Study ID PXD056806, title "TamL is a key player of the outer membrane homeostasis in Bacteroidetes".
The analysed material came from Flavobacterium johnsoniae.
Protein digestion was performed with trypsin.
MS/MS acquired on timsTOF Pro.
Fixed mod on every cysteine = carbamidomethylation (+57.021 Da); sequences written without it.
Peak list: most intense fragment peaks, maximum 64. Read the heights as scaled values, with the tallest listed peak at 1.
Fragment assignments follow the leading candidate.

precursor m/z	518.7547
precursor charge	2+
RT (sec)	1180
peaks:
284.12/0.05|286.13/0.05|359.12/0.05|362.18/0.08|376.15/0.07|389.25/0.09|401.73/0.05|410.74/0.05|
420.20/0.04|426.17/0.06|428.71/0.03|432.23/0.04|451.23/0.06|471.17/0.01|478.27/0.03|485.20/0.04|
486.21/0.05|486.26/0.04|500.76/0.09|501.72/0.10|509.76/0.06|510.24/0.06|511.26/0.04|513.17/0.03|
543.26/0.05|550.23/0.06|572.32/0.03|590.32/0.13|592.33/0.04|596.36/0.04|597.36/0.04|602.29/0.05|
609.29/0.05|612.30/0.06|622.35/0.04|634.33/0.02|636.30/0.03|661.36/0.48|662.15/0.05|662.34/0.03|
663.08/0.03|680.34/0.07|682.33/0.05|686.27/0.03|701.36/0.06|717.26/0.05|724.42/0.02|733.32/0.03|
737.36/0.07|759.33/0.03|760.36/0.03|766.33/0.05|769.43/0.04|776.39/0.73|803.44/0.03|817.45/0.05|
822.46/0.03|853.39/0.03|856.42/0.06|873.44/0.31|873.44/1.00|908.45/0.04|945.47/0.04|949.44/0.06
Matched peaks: internal-PDA 284.12 | b3+ 376.15 | y3+ 389.25 | y8-NH3++ 428.71 | internal-PDANS 485.20 | precursor-H2O++ 509.76 | precursor-NH3++ 510.24 | y5-H2O+ 572.32 | y5+ 590.32 | y6+ 661.36 | y7+ 776.39 | y8-NH3+ 856.42 | y8+ 873.44
Peptide call: YPDANSTLR - 0.99
Modified residues: none
Molecular formula: C44H69N13O16
Backbone bonds with an ion: 5 of 8
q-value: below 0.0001
Stretches of unproven order: N5-S6, T7-R9